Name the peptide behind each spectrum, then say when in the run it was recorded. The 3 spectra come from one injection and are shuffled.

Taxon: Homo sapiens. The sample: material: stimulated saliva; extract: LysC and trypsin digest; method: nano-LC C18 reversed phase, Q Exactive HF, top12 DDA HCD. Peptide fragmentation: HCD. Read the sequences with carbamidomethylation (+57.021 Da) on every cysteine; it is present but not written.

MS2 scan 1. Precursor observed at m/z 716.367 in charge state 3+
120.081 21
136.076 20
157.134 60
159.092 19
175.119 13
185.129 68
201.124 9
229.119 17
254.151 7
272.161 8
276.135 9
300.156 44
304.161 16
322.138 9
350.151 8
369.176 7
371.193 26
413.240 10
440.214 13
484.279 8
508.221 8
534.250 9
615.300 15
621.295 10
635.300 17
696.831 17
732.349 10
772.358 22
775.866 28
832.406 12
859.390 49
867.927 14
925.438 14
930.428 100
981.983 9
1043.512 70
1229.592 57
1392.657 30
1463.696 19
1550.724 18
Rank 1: IALDALSAYWIASHTTEER (confident)
Interpreted peaks: 136.076 Y immonium; 157.134 a(2); 159.092 W immonium; 175.119 y(1); 185.129 b(2); 201.124 internal LS; 229.119 internal LD; 254.151 internal ALS-H2O; 272.161 internal ALS; 300.156 internal ALD; 304.161 y(2); 322.138 internal SAY; 350.151 internal YW; 371.193 internal ALDA; 413.240 b(4); 484.279 b(5); 508.221 internal SAYW; 534.250 y(4); 615.300 y(10)^2+; 635.300 y(5); 696.831 y(11)^2+; 732.349 y(12)^2+; 772.358 y(6); 775.866 y(13)^2+; 832.406 y(14)^2+; 859.390 y(7); 867.927 y(15)^2+; 925.438 y(16)^2+; 930.428 y(8); 981.983 y(17)^2+; 1043.512 y(9); 1229.592 y(10); 1392.657 y(11); 1463.696 y(12); 1550.724 y(13)
Elution time: 137.3 minutes

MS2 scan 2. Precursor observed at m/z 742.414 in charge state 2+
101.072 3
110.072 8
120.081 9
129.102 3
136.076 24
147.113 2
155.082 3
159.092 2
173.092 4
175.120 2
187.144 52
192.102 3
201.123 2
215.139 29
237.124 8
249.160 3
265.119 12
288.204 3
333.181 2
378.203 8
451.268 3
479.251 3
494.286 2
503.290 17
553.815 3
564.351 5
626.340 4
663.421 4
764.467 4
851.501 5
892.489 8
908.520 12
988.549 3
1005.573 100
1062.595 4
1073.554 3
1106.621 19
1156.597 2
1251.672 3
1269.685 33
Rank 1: TIYTPGSTVLYRI (confident)
Interpreted peaks: 136.076 Y immonium; 155.082 internal PG; 187.144 a(2); 201.123 internal TV; 215.139 b(2); 237.124 internal YT-CO; 265.119 internal YT; 288.204 y(2); 378.203 b(3); 451.268 y(3); 479.251 b(4); 494.286 y(9)-H2O^2+; 503.290 y(9)^2+; 553.815 y(10)^2+; 564.351 y(4); 626.340 y(11)-H2O^2+; 663.421 y(5); 764.467 y(6); 851.501 y(7); 908.520 y(8); 988.549 y(9)-NH3; 1005.573 y(9); 1106.621 y(10); 1251.672 y(11)-H2O; 1269.685 y(11)
Elution time: 130.0 minutes

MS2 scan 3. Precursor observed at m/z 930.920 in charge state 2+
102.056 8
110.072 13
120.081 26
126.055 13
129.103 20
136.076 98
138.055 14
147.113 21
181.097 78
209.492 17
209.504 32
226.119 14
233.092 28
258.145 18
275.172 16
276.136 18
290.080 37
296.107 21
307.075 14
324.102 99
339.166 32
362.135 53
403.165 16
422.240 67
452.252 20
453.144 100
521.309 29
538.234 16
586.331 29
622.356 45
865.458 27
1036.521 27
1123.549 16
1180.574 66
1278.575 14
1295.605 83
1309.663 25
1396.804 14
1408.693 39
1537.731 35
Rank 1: YCEIDGSGNGWTVFQK (confident)
Interpreted peaks: 102.056 E immonium; 120.081 F immonium; 129.103 y(1)-H2O; 136.076 Y immonium; 147.113 y(1); 258.145 y(2)-NH3; 275.172 y(2); 276.136 internal FQ; 290.080 internal CE; 296.107 a(2); 324.102 b(2); 403.165 internal CEI; 422.240 y(3); 453.144 b(3); 521.309 y(4); 622.356 y(5); 865.458 y(7); 1036.521 y(9); 1123.549 y(10); 1180.574 y(11); 1278.575 y(12)-NH3; 1295.605 y(12); 1408.693 y(13); 1537.731 y(14)
Elution time: 118.9 minutes